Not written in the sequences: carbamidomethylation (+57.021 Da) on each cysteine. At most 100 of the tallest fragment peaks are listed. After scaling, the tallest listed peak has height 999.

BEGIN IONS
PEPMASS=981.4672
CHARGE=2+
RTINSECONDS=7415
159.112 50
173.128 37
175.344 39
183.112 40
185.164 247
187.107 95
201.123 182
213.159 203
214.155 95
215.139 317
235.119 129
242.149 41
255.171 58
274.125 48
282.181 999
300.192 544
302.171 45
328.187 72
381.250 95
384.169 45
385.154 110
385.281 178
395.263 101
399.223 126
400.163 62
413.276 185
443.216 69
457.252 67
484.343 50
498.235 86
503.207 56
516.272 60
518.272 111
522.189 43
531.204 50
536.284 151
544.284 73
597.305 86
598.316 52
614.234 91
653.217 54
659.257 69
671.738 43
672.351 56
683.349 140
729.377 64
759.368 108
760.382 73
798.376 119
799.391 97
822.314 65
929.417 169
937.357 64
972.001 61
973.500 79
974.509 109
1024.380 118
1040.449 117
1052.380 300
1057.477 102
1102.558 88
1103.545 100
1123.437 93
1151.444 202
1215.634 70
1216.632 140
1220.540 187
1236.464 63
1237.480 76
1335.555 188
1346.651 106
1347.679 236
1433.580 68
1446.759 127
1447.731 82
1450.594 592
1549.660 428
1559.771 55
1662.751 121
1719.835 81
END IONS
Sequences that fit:
1. LSVLVDDYQMDFHPSPV 99%
Monoisotopic mass: 1960.9241 Da; Precursor error: -2.1 ppm; Intensity explained: 60%; Bonds covered: 14 of 16; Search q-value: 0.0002; From protein: Mitofusin-2 (MFN2, O95140); Measured neutral mass: 1960.920 Da; Cleavage: one end was not made by the enzyme; Order not shown by the fragments: L1-S2, P16-V17
Peak assignments:
- 215.139: y2
- 302.171: y3
- 399.223: y4
- 536.284: y5
- 683.349: y6
- 798.376: y7
- 929.417: y8
- 1057.477: y9
- 1220.540: y10
- 1335.555: y11
- 1450.594: y12
- 1549.660: y13
- 1662.751: y14
- 201.123: b2
- 300.192: b3
- 413.276: b4
- 518.272: y5-H2O
- 1040.449: y9-NH3
- 183.112: b2-H2O
- 282.181: b3-H2O
- 395.263: b4-H2O
- 173.128: a2
- 385.281: a4
- 159.112: int SV-CO
- 185.164: int VL-CO
- 187.107: int SV
- 213.159: int VL
- 235.119: int HP
- 328.187: int LVD
- 400.163: int DFH
- 443.216: int LVDD
- 531.204: int MDFH

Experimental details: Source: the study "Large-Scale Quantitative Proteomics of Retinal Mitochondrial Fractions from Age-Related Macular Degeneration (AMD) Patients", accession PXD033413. The analysed material came from Homo sapiens. Conditions of this sample: material: retinal pigment epithelium, organelle-enriched fraction; clinical group: early AMD (Minnesota Grading System stage 2). Enzyme: trypsin. Acquisition was done on Orbitrap Fusion Lumos.